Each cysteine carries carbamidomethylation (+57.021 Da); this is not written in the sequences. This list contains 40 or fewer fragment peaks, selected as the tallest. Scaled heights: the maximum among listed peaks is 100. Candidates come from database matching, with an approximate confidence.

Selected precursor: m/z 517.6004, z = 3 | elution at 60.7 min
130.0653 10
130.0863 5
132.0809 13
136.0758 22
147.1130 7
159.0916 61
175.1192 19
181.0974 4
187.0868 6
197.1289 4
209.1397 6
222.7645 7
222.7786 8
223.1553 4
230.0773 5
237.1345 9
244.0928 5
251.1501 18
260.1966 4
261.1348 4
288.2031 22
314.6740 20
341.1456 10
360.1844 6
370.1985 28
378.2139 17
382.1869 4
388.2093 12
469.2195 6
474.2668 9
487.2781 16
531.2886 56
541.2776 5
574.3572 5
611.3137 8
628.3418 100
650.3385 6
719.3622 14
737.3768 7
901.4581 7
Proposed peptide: HLHVYSWPGGELR [0.99]
Chemical formula: C72H103N21O18
Calculated monoisotopic mass: 1549.7790 Da
Precursor mass error: +0.2 ppm
Explained intensity: 80%
Bonds covered: 10 of 12
Stretches of unproven order: H1-L2, G10-E11
Interpreted peaks:
Y immonium	136.0758
W immonium	159.0916
y1	175.1192
int(HV-CO)	209.1397
a2	223.1553
int(HV)	237.1345
int(GGE)	244.0928
b2	251.1501
y2	288.2031
y6++	314.6740
int(PGGE)	341.1456
b6-H2O++	360.1844
b3-H2O	370.1985
b3	388.2093
y4	474.2668
b4	487.2781
y5	531.2886
y6-NH3	611.3137
y6	628.3418
b5	650.3385
b6-H2O	719.3622
b6	737.3768
y8	901.4581

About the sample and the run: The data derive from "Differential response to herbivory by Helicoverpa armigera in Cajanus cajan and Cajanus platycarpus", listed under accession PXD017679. Source species: Cajanus cajan. Recorded for this sample: material: leaf. The digest was prepared with trypsin. Analysis was carried out on Q Exactive HF.